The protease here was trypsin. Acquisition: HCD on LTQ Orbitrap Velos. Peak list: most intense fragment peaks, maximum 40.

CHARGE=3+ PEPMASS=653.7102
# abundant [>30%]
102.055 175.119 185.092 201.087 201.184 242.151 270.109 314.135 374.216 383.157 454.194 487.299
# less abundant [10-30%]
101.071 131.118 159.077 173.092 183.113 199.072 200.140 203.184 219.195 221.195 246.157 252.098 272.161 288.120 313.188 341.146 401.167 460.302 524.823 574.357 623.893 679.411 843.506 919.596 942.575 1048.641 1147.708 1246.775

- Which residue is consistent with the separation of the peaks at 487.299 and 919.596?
  A residue mass of 432.300, that of lysine (K) with an iTRAQ 8-plex tag, matches the observed gap of 432.297.

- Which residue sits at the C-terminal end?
  R, arginine.

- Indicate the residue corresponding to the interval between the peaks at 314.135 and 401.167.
  Gap of 87.032 observed, consistent with residue mass 87.032 for serine (S).

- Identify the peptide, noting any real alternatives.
  (ac)-AAESALQVVEK(itraq8)LQAR (prob. 0.99)

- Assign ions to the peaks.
  175.119 [y1], 246.157 [y2], 374.216 [y3], 487.299 [y4], 919.596 [y5], 460.302 [y5++], 1048.641 [y6], 524.823 [y6++], 1147.708 [y7], 574.357 [y7++], 1246.775 [y8], 623.893 [y8++], 185.092 [b2], 314.135 [b3], 401.167 [b4], 679.411 [y9-NH3++], 383.157 [b4-H2O], 454.194 [b5-H2O], 159.077 [internal SA], 173.092 [internal AE-CO], 201.087 [internal AE], 242.151 [internal LQ], 270.109 [internal AES-H2O], 272.161 [internal SAL], 288.120 [internal AES], 313.188 [internal ALQ], 101.071 [immonium Q], 102.055 [immonium E]

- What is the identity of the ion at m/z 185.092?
  m/z 185.092: b2, the first 2 residues (AA), charge 1+.

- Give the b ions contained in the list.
  b2, b3 and b4.

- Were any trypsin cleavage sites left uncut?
  The enzyme failed to cut after K11, giving a count of 1.